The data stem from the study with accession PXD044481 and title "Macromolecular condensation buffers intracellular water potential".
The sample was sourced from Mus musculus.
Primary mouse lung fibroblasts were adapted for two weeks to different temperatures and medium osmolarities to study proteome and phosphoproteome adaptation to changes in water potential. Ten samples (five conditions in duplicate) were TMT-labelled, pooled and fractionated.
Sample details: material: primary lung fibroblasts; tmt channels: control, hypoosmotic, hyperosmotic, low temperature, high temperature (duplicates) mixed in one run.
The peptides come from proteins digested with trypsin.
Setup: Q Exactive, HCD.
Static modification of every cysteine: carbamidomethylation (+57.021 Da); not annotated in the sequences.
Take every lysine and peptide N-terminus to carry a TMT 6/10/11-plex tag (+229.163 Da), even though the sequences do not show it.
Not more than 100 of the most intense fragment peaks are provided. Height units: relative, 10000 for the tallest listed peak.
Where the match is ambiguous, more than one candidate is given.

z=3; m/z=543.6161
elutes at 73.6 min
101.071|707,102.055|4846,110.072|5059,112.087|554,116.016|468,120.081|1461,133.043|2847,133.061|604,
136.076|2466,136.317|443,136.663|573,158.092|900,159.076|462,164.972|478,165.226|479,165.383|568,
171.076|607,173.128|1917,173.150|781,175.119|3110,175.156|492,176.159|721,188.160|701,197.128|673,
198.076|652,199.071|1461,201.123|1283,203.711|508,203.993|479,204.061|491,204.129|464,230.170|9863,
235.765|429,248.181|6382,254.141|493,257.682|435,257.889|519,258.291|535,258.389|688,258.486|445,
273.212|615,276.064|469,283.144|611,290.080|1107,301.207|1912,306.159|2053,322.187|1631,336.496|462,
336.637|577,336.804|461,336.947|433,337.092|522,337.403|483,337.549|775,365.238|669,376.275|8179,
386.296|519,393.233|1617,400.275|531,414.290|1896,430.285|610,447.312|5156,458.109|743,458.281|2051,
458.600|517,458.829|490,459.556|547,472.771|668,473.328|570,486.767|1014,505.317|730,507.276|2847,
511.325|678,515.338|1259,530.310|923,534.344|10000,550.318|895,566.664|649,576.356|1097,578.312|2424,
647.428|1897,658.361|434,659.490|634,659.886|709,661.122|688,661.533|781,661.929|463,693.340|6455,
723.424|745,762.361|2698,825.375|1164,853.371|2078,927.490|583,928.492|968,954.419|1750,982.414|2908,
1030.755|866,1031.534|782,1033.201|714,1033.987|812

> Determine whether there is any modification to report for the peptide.
No, none to report.

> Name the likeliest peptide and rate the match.
YNADCELSAK - almost certain, 99%

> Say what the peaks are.
y1 376.275
y2 447.312
y3 534.344
y4 647.428
b1 393.233
b2 507.276
b3 578.312
b4 693.340
b5 853.371
b6 982.414
y2-NH3 430.285
a1 365.238
a3 550.318
a5 825.375
a6 954.419
imm. E 102.055
imm. C(cam) 133.043
imm. Y 136.076
tag ion 230.170

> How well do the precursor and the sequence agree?
The error is -1.0 ppm, given a calculated m/z of 543.6167.

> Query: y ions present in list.
y1, y2, y3 and y4.